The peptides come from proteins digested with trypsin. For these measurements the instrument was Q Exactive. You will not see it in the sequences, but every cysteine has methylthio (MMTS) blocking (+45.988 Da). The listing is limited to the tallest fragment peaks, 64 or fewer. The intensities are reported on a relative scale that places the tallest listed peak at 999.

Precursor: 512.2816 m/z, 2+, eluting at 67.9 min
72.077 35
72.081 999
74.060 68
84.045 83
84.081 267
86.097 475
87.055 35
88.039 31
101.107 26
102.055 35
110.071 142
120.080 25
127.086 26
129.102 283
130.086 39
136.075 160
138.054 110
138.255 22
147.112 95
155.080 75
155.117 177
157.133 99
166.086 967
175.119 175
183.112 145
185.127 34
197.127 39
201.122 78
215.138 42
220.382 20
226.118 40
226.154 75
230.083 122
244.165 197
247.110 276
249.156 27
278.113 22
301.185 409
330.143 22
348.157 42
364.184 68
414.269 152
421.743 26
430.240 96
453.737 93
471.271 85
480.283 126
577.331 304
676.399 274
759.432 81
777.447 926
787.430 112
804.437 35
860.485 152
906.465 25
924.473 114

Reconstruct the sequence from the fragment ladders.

The precursor's neutral mass is 1022.549 Da, given m/z 512.2816 and charge 2+.

Starting from water plus a proton (19.018), the y series reads from the C-terminus:
y1 147.112: +128.094 = K
y2 244.165: +97.053 = P
y3 301.185: +57.020 = G
y4 414.269: +113.084 = L/I
y5 577.331: +163.062 = Y
y6 676.399: +99.068 = V
y7 777.447: +101.048 = T
y8 924.473: +147.026 = M(+15.99)
Subtract the last y ion from the whole peptide (MH+): 99.08 = V

From the N-terminus, the b series, with one proton (1.007) as its origin:
b2 247.110: +246.103 = a gap, perhaps M(+15.99) + V
b3 348.157: +101.047 = T

The peptide VM(ox)TVYLGPK is the match, with a theoretical mass of 1022.547 Da. The masses do not tell L from I, so that choice is not read from the ladders.

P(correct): 99%
Labelled peaks: V immonium (72.081), T immonium (74.060), K-NH3 immonium (84.081), L/I immonium (86.097), K immonium (101.107), int. GP-CO (127.086), y(1)-H2O (129.102), y(1)-NH3 (130.086), Y immonium (136.075), y(1) (147.112), int. GP (155.080), b(2)-CH4SO (183.112), int. TV (201.122), y(2)-H2O (226.154), y(2) (244.165), b(2) (247.110), y(3) (301.185), b(3)-H2O (330.143), b(3) (348.157), int. TVY (364.184), y(4) (414.269), y(8)-H2O++ (453.737), precursor-CH4SO++ (480.283), y(5) (577.331), y(6) (676.399), y(7)-H2O (759.432), y(7) (777.447), y(8)-CH4SO (860.485), y(8)-H2O (906.465), y(8) (924.473)